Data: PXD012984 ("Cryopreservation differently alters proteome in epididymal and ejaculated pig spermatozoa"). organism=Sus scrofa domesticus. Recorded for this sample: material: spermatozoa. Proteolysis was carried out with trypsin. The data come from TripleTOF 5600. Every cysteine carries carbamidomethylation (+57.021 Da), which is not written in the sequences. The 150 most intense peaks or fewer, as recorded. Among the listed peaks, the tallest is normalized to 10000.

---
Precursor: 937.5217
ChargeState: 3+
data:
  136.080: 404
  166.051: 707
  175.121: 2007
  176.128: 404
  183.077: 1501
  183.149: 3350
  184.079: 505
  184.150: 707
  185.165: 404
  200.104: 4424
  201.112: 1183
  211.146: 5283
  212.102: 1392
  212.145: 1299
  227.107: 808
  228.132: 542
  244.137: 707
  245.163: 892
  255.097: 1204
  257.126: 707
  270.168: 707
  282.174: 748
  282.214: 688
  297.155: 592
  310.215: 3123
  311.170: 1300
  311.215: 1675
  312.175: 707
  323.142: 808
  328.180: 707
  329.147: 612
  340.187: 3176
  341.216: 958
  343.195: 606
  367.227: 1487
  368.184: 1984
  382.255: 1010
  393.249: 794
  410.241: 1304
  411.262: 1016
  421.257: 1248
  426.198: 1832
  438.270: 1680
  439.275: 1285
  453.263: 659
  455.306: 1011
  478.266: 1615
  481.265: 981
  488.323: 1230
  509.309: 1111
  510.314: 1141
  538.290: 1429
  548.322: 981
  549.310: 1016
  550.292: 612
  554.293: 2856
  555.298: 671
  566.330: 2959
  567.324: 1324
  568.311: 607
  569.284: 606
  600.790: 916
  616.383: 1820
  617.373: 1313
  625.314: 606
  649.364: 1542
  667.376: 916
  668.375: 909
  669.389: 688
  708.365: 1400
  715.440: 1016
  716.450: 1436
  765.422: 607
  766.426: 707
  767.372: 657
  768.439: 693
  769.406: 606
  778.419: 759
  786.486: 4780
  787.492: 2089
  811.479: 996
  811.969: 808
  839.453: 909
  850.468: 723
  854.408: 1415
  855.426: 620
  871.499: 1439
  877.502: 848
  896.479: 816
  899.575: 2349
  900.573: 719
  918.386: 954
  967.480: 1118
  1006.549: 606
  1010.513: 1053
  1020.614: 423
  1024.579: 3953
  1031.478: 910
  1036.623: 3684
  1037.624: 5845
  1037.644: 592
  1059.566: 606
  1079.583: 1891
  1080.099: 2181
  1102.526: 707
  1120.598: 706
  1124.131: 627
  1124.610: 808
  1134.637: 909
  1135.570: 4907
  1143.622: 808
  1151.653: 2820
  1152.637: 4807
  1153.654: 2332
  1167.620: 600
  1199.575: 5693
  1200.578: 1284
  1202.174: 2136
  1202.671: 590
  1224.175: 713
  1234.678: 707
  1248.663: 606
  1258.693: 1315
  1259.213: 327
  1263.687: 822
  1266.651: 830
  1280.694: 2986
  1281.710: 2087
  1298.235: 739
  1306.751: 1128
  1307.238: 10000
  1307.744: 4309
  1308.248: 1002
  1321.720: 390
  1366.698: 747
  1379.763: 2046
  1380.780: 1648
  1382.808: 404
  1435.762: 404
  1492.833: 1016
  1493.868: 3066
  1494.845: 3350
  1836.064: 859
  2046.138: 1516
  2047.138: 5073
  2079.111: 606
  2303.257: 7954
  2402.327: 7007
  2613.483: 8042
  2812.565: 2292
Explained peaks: 175.12: y1 +R; 488.32: y4 +SLI; 616.38: y5 +Q; 715.44: y6 +V; 786.49: y7 +A; 899.58: y8 +L; 1036.62: y9 +H; 1151.65: y10 +D; 1280.69: y11 +E; 1379.76: y12 +V; 1492.83: y13 +L; 2046.14: y18; 200.10: b2 +AQ; 297.16: b3 +P; 410.24: b4 +L; 509.31: b5 +V; 566.33: b6 +G; 765.42: b8 +AQ; 510.31: y9-17^2; 1134.64: y10-17; 567.32: y10-18^2; 1263.69: y11-17; 183.08: b2-17; 548.32: b6-18; 549.31: b6-17; 2079.11: b20-17; 257.13: int(GAQ); 310.22: int(PLV); 311.17: int(PNV); 329.15: int(NVD); 421.26: int(HLAV); 426.20: int(PNVD); 438.27: int(QPLV); 554.29: int(PNVDK); 667.38: int(PNVDKL); 184.08: b2-17 13C; 555.30: int(PNVDK) 13C; 787.49: y7 13C; 900.57: y8 13C
Peptide candidates:
1. AQPLVGAQPNVDKLVEDHLAVQSLIR	very strong
Modifications: none | Chemical formula: C124H208N36O38 | Precursor mass error: -0.6 ppm | Precursor neutral mass: 2809.543 Da | Order not fixed by the main ion series: A1-Q2, A7-Q8, P9-K13, S23-I25